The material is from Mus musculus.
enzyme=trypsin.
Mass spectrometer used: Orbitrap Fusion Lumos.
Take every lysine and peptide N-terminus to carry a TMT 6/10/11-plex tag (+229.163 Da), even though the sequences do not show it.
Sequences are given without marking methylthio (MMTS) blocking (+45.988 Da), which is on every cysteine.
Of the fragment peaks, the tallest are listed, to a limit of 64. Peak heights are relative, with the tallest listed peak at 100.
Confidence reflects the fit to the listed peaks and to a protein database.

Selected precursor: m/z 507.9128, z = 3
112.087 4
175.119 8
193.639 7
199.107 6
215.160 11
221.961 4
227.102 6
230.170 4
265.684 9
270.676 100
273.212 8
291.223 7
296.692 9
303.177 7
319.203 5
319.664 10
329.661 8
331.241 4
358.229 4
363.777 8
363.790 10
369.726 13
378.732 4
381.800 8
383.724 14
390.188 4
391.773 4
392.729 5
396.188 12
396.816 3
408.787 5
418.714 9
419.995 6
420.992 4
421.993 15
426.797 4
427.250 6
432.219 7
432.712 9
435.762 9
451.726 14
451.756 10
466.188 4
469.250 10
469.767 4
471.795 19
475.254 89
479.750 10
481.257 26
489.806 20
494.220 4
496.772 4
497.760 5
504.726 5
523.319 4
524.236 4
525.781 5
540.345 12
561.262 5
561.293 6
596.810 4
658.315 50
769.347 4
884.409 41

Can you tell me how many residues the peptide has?
11 residues long.

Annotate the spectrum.
112.087 R-17 immonium, 175.119 y1, 193.639 b1^2, 199.107 int(PE-28), 227.102 int(PE), 230.170 tag ion, 270.676 b3-98^2, 303.177 y3, 319.203 b4-98^2, 319.664 b3^2, 329.661 y6^2, 383.724 b5-98^2, 432.219 y4, 432.712 b5^2, 475.254 p-98^3, 496.772 b7-98^2, 540.345 b3-98, 561.262 y5, 561.293 b8-98^2, 596.810 b9-98^2, 658.315 y6, 769.347 y7-18, 884.409 y8

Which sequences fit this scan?
RAT(+79.97)PEPEEAGR
Probability: 99%